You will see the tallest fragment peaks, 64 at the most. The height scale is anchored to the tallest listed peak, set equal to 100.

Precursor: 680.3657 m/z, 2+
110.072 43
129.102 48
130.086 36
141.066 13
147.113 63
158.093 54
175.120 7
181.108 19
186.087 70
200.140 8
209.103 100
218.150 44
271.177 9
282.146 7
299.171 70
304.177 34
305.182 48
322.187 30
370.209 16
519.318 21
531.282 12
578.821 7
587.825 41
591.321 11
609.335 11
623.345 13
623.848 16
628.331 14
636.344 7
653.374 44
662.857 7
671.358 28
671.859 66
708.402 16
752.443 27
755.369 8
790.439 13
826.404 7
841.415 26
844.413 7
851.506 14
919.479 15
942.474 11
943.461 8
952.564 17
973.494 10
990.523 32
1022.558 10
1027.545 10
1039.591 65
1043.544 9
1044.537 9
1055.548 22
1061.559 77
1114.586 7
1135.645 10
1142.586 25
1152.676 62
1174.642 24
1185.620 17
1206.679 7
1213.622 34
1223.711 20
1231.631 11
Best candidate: NALAAERDTLSAK
Conf.: confident
PTMs: none
Monoisotopic mass: 1358.7154 Da
Matched intensity: 61%
From protein: ATPase (C7S16_2570, A0AAW9D103)
Protein's organism: Burkholderia thailandensis
Precursor neutral mass: 1358.717 Da
Ion assignments: [(147.113, "y(1) +K"), (218.150, "y(2) +A"), (305.182, "y(3) +S"), (519.318, "y(5) +TL"), (790.439, "y(7) +RD"), (919.479, "y(8) +E"), (990.523, "y(9) +A"), (1061.559, "y(10) +A"), (531.282, "y(10)++"), (1174.642, "y(11) +L"), (587.825, "y(11)++"), (623.345, "y(12)++ +A"), (186.087, "b(2) +NA"), (299.171, "b(3) +L"), (370.209, "b(4) +A"), (841.415, "b(8)"), (942.474, "b(9) +T"), (1055.548, "b(10) +L"), (1142.586, "b(11) +S"), (1213.622, "b(12) +A"), (129.102, "y(1)-H2O"), (130.086, "y(1)-NH3"), (200.140, "y(2)-H2O"), (973.494, "y(9)-NH3"), (1043.544, "y(10)-H2O"), (1044.537, "y(10)-NH3"), (578.821, "y(11)-H2O++"), (282.146, "b(3)-NH3"), (158.093, "a(2)"), (271.177, "a(3)"), (1114.586, "a(11)"), (1185.620, "a(12)"), (671.358, "prec-H2O++"), (671.859, "prec-NH3++"), (623.848, "y(12)++ 13C")]

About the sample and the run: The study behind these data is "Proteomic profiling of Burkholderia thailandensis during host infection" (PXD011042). Species listed for the study: Homo sapiens and Burkholderia thailandensis. Proteins were digested with trypsin. The peptides were measured on Q Exactive.